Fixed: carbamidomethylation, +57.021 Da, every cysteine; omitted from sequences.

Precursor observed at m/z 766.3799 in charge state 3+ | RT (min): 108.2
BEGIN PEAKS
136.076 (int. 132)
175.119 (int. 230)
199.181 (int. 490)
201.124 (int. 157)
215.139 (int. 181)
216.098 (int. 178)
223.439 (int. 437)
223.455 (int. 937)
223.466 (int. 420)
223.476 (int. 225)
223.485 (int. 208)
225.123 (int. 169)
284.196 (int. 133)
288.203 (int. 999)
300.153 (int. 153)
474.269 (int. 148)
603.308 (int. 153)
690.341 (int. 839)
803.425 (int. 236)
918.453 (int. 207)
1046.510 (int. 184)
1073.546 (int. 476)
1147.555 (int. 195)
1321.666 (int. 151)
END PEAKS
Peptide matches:
#1 LIGASFFDADLTGADLSEADLR (prob. 90%)
PTMs: none; Calculated mass: 2296.1223 Da; Precursor mass error: -1.9 ppm; Intensity explained: 59%; Bonds covered: 10 of 21; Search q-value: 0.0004; Source protein: Thylakoid lumenal 15 kDa protein 1, chloroplastic (KK1_038212, A0A151RD35); Residues the ladder does not order: L1-G3, A4-L11, G13-A14, A19-D20
Ion assignments: y2 (288.203), y6 (690.341), a2 (199.181), y7 (803.425), y1 (175.119), y8 (918.453), y11 (1147.555), y10 (1046.510), int LT (215.139), int GAS (216.098), int LS (201.124), int ADL (300.153), y5 (603.308), y4 (474.269), b3 (284.196)

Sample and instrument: The sample was obtained from Cajanus cajan. Experimental condition: material: leaf. The protease here was trypsin. The mass spectrometer was Q Exactive HF.